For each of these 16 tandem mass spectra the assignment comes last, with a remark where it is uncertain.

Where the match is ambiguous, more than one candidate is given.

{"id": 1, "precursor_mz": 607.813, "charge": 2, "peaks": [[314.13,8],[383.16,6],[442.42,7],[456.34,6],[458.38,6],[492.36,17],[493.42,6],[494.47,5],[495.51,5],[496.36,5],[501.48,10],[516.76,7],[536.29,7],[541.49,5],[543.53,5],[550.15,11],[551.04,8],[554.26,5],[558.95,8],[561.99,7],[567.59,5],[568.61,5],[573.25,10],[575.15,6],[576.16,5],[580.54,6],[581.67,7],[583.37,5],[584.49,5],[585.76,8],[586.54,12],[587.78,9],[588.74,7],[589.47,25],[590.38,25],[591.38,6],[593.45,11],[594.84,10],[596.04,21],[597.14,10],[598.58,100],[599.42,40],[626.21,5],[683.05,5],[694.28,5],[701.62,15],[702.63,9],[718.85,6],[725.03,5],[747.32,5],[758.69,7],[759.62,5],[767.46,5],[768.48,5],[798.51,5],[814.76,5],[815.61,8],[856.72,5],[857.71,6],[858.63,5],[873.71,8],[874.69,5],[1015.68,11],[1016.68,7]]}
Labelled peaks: y4 458.38, y9-H2O++ 492.36, y9++ 501.48, y10++ 550.15, y5 586.54, p-H2O++ 598.58, y8 873.71, y8 iso1 874.69
Peptide: DPQDTAQALVR with an M+1 precursor
ID confidence: favoured
Neutral mass: 1213.611 Da (M+1 peak)

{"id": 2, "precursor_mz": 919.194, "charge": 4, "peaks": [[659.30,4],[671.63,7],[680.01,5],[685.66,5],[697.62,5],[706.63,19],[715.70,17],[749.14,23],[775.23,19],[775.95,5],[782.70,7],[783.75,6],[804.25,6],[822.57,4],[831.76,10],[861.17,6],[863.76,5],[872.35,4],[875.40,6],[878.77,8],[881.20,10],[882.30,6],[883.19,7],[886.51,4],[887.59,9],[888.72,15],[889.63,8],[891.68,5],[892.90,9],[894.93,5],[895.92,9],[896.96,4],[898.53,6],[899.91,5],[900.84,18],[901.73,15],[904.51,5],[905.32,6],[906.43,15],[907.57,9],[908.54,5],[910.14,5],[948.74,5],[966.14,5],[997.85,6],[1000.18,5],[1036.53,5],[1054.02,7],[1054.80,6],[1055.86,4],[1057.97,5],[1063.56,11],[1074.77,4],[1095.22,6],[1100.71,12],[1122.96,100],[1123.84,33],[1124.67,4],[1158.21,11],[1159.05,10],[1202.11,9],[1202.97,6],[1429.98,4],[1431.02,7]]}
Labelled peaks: b14++ 715.70, y17++ 881.20, y19++ 966.14, y22++ 1122.96, y23++ 1158.21
Peptide: ASSEEERVPATNSAPSEVAVLPQKEEGDSTAQSSGK with an M+1 precursor
ID confidence: uncertain
Close rivals: ASSEEERVPATN[Deamidated]SAPSEVAVLPQKEEGDSTAQSSGK (outside chance)
Neutral mass: 3672.747 Da (M+1 peak)

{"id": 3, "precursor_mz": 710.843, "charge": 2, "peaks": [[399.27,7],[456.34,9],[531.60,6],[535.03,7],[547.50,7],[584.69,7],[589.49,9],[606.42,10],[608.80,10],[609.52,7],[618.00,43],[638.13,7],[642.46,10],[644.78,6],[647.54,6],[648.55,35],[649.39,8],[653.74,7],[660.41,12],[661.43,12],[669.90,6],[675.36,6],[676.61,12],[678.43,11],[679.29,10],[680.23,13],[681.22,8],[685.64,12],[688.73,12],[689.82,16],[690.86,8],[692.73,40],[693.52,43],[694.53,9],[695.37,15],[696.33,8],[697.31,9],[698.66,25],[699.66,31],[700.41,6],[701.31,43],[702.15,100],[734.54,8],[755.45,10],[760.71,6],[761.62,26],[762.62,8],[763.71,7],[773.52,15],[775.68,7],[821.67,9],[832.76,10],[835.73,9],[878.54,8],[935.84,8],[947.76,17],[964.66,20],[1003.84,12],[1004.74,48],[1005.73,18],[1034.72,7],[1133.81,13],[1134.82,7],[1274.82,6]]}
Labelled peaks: b4-H2O 399.27, b5-H2O 456.34, y5 547.50, b6 589.49, y12++ 618.00, b7-H2O 642.46, y6 648.55, y6 iso1 649.39, y13++ 653.74, b7 660.41, p-H2O++ 702.15, b8-H2O 755.45, y7 761.62, y7 iso1 762.62, b8 773.52, y8 832.76, y9 947.76, y10 1004.74, y10 iso1 1005.73, y11 1133.81, y11 iso1 1134.82, b13 1274.82
Peptide: DATEGN[Deamidated]ALTETGIK
ID confidence: secure
Share of listed intensity explained: 45% | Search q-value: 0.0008 | Neutral mass: 1419.671 Da | Residues whose order the peaks leave open: E10-I13

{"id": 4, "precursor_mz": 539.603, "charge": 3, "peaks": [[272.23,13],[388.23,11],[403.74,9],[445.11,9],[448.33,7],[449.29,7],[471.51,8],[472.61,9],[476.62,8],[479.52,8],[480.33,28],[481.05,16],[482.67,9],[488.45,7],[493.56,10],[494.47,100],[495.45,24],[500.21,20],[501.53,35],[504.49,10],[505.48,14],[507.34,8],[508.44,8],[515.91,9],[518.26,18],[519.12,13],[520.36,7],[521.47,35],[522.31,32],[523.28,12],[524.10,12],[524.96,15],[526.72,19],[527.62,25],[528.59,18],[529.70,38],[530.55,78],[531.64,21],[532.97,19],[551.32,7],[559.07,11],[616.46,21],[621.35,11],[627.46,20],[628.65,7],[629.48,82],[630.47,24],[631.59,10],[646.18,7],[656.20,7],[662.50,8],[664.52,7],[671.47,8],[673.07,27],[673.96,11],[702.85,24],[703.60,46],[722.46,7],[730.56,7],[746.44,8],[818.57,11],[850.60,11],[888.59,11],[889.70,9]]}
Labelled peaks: y2 272.23, b7++ 445.11, b8++ 494.47, y4 500.21, b9++ 559.07, b10++ 616.46, b5 627.46, b5 iso1 628.65, y5 629.48, y5 iso1 630.47, b11++ 673.07, b7 888.59
Peptide: HNYLVM[Oxidation]NVEDIPR with an M+1 precursor
ID confidence: probable
Share of listed intensity explained: 30% | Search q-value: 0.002 | Neutral mass: 1615.787 Da (M+1 peak) | Residues whose order the peaks leave open: H1-V5, M6-N7, P12-R13

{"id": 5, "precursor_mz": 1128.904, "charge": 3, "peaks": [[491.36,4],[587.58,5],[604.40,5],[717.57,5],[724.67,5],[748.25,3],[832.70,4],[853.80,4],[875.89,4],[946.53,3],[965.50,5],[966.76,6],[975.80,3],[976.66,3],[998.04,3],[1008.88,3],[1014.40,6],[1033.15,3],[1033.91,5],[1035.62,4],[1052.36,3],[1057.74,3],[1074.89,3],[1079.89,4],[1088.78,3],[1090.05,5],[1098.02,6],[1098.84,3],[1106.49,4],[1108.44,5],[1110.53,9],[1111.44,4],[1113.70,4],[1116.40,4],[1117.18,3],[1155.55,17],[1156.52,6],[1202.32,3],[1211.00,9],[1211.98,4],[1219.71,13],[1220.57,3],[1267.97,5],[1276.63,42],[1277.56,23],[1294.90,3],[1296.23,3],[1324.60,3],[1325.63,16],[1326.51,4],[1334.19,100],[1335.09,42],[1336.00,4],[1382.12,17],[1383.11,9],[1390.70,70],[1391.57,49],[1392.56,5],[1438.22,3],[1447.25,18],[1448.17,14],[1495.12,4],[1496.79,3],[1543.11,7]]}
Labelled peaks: b4 491.36, y5 587.58, b5 604.40, b6 717.57, y6 724.67, b7 832.70, b8 946.53, y8 966.76, y19++ 1033.91, b9-NH3 1057.74, y9 1079.89, y21++ 1155.55, y22-H2O++ 1211.00, y22++ 1219.71, y23++ 1276.63, y24-H2O++ or y24-NH3++ 1325.63, y24++ 1334.19, y25-H2O++ 1382.12, y26++ 1447.25
Peptide: LDDFLLDNQDEDSIAALISN[Deamidated]TILEHPIETK with an M+1 precursor
ID confidence: favoured
Close rivals: LDDFLLDNQ[Deamidated]DEDSIAALISNTILEHPIETK with an M+1 precursor (outside chance)
Neutral mass: 3383.690 Da (M+1 peak)

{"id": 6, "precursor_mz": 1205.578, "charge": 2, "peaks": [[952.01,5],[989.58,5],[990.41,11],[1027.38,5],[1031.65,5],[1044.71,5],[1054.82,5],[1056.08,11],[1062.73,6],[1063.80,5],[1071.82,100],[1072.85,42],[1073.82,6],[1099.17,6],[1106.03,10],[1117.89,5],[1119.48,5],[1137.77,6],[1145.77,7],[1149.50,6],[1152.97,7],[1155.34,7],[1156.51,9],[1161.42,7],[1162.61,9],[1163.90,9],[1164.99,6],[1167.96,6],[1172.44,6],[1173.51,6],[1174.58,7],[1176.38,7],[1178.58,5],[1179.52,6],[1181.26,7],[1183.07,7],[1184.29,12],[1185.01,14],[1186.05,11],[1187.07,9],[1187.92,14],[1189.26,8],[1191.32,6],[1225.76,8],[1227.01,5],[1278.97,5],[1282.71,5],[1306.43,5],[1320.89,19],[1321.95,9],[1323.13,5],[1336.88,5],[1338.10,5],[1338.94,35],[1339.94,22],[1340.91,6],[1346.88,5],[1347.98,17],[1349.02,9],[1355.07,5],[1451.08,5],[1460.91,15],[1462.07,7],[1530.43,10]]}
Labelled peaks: b11-H2O 1044.71, b11 1062.73, b11 iso1 1063.80, y10 1071.82, y10 iso1 1072.85, y11 1185.01, y11 iso1 1186.05, b12 1225.76, b13-H2O 1320.89, b13-H2O iso1 1321.95, b13 1338.94, b13 iso1 1339.94, y12 1347.98, y12 iso1 1349.02, y13 1460.91, y13 iso1 1462.07
Peptide: ESGDTGSSEVIYIPVNPLSSSDR with an M+1 precursor
ID confidence: uncertain
Neutral mass: 2409.141 Da (M+1 peak)

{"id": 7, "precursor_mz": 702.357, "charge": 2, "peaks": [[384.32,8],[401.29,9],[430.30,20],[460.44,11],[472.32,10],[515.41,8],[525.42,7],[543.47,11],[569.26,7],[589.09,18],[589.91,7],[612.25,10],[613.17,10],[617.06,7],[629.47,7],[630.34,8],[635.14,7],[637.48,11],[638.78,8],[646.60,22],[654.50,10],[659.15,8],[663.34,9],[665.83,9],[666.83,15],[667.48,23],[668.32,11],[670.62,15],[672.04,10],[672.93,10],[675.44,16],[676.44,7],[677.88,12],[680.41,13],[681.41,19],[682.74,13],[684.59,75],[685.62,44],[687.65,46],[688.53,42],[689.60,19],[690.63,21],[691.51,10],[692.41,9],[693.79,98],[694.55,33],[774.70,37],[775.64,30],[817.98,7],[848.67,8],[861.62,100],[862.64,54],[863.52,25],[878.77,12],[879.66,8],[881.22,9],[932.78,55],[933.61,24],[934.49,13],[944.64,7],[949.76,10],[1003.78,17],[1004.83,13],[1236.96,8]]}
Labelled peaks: b4-NH3 384.32, b4 401.29, b5 472.32, a6 515.41, b6-H2O 525.42, b6 543.47, b7 630.34, y7-NH3 670.62, y7 687.65, p-H2O++ 693.79, y8 774.70, y9 861.62, y9 iso1 862.64, y10 932.78, y10 iso1 933.61, y11 1003.78, y11 iso1 1004.83
Peptide: LN[Deamidated]GDAASSPSTAAIK
ID confidence: favoured
Neutral mass: 1402.699 Da

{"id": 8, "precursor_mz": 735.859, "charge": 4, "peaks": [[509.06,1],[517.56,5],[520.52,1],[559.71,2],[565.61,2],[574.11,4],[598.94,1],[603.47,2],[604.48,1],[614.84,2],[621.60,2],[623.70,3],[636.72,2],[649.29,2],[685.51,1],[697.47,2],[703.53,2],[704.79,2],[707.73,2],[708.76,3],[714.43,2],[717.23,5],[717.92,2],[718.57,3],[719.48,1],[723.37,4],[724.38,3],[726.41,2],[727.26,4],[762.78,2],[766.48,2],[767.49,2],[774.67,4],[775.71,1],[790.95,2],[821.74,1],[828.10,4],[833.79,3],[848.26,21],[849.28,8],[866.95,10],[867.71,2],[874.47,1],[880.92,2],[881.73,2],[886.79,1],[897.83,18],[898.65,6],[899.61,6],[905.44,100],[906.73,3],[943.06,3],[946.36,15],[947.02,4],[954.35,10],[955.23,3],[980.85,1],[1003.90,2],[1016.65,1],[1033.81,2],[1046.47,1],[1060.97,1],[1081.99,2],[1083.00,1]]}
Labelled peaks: y12++ 717.23, y14++ 848.26, y22+++ 866.95, y15++ 897.83, y23+++ 905.44, y16++ 954.35, y17++ 1003.90
Peptide: NLDVQHLNVLVFDEADHMLDQN[Deamidated]GFR
ID confidence: favoured
Close rivals: NLDVQHLNVLVFDEADHMLDQNGFR with an M+1 precursor (outside chance)
Neutral mass: 2939.407 Da

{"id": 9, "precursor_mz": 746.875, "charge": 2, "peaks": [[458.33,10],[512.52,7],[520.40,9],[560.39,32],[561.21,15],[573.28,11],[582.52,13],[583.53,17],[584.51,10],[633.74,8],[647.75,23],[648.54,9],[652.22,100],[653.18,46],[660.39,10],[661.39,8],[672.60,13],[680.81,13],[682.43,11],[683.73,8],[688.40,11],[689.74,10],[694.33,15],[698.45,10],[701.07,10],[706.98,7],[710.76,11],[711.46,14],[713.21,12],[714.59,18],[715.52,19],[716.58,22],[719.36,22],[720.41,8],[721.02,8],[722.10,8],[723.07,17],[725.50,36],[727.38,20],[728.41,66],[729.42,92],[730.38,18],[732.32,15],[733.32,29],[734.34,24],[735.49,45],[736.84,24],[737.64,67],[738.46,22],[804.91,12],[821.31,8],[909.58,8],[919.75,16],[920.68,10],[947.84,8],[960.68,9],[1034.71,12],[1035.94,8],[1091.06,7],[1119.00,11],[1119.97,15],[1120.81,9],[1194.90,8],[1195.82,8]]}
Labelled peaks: y4 458.33, y5 573.28, p-H2O++ 737.64
Peptide: VVVSM[Oxidation]SSNVDPDVK with an M+1 precursor
ID confidence: outside chance
Neutral mass: 1491.735 Da (M+1 peak)

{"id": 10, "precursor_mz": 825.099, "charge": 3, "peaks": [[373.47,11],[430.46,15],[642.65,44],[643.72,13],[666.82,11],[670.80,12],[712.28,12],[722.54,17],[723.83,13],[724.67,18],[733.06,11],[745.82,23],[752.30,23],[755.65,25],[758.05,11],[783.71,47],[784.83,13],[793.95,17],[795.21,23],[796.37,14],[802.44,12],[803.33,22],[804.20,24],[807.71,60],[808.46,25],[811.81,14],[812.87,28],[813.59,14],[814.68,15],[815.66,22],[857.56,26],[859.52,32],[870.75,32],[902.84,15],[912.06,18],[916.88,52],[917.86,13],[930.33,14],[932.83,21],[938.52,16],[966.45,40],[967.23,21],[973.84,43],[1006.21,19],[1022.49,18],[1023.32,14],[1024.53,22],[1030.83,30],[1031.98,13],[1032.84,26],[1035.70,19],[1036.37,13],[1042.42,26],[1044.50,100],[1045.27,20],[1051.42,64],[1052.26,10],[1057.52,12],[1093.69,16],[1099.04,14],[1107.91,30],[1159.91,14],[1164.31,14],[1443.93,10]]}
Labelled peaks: y3 373.47, y4 430.46, y6 642.65, y6 iso1 643.72, b14++ 722.54, y7 755.65, y14++ 803.33, b17++ 916.88, y17++ 938.52, b18++ 966.45, b19++ 1022.49, y9 1030.83, y9 iso1 1031.98, y19++ 1044.50, b20++ 1051.42, b21++ 1107.91, y10 1159.91, b22++ 1164.31, b14 1443.93
Peptide: NGTLPDPSSTTN[Deamidated]QEFQIVLGILK
ID confidence: outside chance
Close rivals: NGTLPDPSSTTNQ[Deamidated]EFQIVLGILK (outside chance); N[Deamidated]GTLPDPSSTTNQEFQIVLGILK (outside chance)
Neutral mass: 2472.275 Da

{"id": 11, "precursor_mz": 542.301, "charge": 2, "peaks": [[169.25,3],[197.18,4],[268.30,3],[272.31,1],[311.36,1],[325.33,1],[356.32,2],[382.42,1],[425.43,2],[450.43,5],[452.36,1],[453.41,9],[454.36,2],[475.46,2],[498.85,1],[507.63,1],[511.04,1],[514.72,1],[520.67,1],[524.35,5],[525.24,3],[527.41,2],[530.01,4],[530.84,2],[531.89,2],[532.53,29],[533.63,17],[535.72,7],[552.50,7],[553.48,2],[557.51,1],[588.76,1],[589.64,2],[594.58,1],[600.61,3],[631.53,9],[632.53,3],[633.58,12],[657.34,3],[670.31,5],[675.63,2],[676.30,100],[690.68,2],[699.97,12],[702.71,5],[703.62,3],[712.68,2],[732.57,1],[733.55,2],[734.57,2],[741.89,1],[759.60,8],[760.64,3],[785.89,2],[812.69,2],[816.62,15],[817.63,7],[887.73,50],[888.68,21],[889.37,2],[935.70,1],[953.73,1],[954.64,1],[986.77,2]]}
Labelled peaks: a2 169.25, b2 197.18, b3 268.30, b6 453.41, b6 iso1 454.36, y4 532.53, b7 552.50, b7 iso1 553.48, y5 631.53, y6 702.71, y6 iso1 703.62, y7 759.60, y7 iso1 760.64, b9 812.69, y8 816.62, y8 iso1 817.63, y9 887.73, y9 iso1 888.68, y10 986.77
Peptide: PVAGGAVPYPR
ID confidence: secure
Share of listed intensity explained: 44% | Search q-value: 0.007 | Neutral mass: 1082.587 Da | Residues whose order the peaks leave open: P8-Y9, P10-R11

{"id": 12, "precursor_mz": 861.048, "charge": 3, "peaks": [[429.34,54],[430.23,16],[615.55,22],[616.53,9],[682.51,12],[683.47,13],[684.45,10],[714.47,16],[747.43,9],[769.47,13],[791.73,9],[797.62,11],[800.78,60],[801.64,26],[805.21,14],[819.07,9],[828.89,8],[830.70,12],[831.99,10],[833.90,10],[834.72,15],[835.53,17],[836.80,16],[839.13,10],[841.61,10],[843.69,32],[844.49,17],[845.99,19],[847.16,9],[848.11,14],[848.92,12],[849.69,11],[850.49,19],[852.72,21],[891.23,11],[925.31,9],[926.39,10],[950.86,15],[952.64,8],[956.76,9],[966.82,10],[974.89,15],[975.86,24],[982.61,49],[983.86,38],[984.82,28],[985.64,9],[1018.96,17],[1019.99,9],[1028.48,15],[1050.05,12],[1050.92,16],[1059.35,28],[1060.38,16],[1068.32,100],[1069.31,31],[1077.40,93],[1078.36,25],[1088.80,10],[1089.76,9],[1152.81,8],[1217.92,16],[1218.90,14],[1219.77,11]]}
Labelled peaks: y4 429.34, y4 iso1 430.23, y6 615.55, y6 iso1 616.53, b6 682.51, y7 714.47, b14++ 747.43, b7 797.62, y16++ 800.78, b15++ 805.21, y9-NH3 841.61, b17++ 891.23, y19++ 950.86, b9 982.61, b19++ 983.86, y21++ 1050.92, b21-H2O++ 1068.32, b21++ 1077.40, y11 1088.80
Peptide: TDHQAEN[Deamidated]GQPDGIEDDGSVSVPANK
ID confidence: uncertain
Close rivals: TDHQ[Deamidated]AENGQPDGIEDDGSVSVPANK (outside chance); TDHQAENGQ[Deamidated]PDGIEDDGSVSVPANK (outside chance)
Neutral mass: 2580.122 Da

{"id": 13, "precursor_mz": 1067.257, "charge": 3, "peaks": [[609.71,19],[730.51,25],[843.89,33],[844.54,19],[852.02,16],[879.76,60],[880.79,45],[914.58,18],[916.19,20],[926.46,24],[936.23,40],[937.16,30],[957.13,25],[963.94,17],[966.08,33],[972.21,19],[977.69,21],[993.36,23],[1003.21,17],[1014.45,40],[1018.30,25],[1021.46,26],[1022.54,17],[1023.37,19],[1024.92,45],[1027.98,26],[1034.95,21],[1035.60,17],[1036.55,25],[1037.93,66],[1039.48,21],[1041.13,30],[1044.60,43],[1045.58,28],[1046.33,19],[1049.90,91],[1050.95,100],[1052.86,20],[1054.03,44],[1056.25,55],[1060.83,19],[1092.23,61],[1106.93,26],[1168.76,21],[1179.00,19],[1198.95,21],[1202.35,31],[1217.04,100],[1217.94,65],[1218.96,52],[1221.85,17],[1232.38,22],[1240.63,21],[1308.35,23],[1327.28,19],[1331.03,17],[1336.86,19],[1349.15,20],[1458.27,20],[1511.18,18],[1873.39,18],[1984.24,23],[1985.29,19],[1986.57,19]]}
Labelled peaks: y6 730.51, y7 843.89, b16++ 879.76, b17++ 936.23, y10-H2O 1198.95, y10 1217.04, b18 1984.24, b18 iso1 1985.29
Peptide: SGVMIFEQEPVQILDALLPLYLNSQLLR
ID confidence: favoured
Neutral mass: 3198.749 Da

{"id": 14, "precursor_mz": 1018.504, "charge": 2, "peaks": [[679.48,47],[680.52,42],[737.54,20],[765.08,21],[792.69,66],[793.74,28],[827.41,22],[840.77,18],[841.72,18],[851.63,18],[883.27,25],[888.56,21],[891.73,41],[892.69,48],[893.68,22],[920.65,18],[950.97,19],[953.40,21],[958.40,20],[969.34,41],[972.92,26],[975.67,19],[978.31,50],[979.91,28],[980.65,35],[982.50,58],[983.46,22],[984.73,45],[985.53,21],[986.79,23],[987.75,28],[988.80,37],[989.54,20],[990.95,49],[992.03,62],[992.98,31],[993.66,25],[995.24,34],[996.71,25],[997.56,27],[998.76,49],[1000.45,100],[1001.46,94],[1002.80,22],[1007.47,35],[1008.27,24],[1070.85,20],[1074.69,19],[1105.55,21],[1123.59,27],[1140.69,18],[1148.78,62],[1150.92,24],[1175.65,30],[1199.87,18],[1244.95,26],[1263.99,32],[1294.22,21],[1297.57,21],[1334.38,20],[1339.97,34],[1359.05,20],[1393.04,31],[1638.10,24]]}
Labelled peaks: y5 679.48, y6 792.69, y6 iso1 793.74, b9 888.56, y7 891.73, y8 990.95, y10 1148.78, b13 1244.95, y11 1263.99, b14-H2O 1339.97
Peptide: NTIASASQDGTVVIW[Dioxidation]TQGR
ID confidence: outside chance
Neutral mass: 2034.993 Da

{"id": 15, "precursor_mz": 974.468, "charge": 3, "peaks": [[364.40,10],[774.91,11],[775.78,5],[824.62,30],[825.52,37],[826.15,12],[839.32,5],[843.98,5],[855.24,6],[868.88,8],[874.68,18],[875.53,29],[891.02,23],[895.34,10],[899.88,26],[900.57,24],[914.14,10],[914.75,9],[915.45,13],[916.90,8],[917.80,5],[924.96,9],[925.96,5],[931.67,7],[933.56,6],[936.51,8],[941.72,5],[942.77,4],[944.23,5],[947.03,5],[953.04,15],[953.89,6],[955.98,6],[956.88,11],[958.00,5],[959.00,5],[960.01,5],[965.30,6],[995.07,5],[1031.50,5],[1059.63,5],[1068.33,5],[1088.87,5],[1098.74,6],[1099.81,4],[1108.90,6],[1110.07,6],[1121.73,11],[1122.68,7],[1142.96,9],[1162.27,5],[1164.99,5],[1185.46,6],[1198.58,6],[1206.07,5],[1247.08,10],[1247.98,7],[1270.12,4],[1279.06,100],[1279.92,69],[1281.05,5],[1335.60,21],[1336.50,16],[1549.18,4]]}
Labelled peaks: b3 364.40, b14++ 774.91, y12++ 824.62, y22+++ or b16-H2O++ 891.02, b16++ 899.88, b8-NH3 915.45, y14++ 916.90, y23+++ 936.51, y16++ 995.07, y17++ 1059.63, b11 1185.46, y21++ 1279.06, y22++ 1335.60
Peptide: LHIPDQVEGVPSEFLHPEN[Deamidated]M[Oxidation]WWDK with an M+1 precursor
ID confidence: outside chance
Close rivals: LHIPDQVEGVPSEFLHPENM[Oxidation]WWDK with an M+2 precursor (outside chance)
Neutral mass: 2920.382 Da (M+1 peak)

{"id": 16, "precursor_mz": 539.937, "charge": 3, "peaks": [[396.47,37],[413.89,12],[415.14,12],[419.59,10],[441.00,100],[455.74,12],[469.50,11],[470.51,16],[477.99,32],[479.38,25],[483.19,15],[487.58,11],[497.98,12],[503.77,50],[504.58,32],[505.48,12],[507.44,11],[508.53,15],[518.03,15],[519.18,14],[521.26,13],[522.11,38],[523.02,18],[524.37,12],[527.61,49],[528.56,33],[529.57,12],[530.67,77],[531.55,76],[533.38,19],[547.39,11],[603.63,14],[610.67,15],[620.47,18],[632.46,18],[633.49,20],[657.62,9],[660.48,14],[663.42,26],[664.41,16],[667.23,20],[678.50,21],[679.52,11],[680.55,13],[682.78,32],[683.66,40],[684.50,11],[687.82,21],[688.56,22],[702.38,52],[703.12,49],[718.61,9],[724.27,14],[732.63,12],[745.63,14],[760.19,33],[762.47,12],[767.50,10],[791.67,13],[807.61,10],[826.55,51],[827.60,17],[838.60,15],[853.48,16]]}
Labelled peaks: b7++ 396.47, y6++ 413.89, y7++ 470.51, b8++ 477.99, b11++ 657.62, y5 663.42, b6 678.50, b6 iso1 679.52, b7 791.67, y6 826.55, y6 iso1 827.60
Peptide: NKPPQILYEDDER with an M+1 precursor
ID confidence: uncertain
Close rivals: VDAIKDTLENDEQK (outside chance)
Neutral mass: 1616.789 Da (M+1 peak)

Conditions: Sample origin: Selaginella moellendorffii. Peptides were produced with trypsin as the protease. Analysis was carried out on Orbitrap Fusion Lumos. MS2 resolution: low (0.5 m/z tolerance).